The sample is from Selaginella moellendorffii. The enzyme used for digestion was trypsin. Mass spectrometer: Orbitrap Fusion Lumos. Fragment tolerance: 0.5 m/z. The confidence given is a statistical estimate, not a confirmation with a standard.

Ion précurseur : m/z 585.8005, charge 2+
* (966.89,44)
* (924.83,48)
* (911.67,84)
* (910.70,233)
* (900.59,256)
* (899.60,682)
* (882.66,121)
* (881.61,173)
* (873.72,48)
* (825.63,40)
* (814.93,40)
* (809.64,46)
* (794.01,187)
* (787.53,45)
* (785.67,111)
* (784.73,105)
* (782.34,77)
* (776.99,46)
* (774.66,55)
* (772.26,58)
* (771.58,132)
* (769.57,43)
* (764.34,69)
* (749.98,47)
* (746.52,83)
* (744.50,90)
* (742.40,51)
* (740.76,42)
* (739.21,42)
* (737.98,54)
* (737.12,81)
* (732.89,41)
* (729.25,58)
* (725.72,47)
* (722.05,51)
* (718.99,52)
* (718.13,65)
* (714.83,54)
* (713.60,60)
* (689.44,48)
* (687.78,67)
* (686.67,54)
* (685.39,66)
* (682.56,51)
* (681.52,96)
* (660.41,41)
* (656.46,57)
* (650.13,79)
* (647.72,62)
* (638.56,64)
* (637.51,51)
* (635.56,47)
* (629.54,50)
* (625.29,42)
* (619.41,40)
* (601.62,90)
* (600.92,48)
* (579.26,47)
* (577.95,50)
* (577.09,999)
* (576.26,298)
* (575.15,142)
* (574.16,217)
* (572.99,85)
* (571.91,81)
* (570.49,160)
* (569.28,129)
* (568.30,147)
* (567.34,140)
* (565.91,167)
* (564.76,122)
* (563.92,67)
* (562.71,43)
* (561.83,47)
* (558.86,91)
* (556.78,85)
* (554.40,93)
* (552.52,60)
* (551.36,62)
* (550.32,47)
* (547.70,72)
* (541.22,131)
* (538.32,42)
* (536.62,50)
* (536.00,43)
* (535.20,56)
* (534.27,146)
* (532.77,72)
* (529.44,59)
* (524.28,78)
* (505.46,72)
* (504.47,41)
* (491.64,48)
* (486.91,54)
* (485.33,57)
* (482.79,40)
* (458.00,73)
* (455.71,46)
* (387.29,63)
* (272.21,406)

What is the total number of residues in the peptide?
Residues: 9.

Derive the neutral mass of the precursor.
From (m/z − 1.00728) × 2 we get 1169.586 Da.

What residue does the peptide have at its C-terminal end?
Arginine, symbol R.

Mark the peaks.
272.21 is y2 | 387.29 is y3 | 534.27 is y4 | 535.20 is y4 13C | 577.09 is precursor-H2O++ | 637.51 is b5 | 681.52 is y5 | 682.56 is y5 13C | 784.73 is b6 | 809.64 is y6 | 881.61 is b7-H2O | 882.66 is b7-H2O 13C | 899.60 is b7 | 900.59 is b7 13C | 910.70 is y7 | 911.67 is y7 13C

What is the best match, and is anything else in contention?
IFTQFFDPR
Chance of being right: 99%

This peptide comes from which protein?
Uncharacterized protein (SELMODRAFT_130849, D8RC74), residues 107 to 115.

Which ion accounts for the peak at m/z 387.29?
m/z 387.29: y3, the last 3 residues (DPR), charge 1+.

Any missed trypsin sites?
None.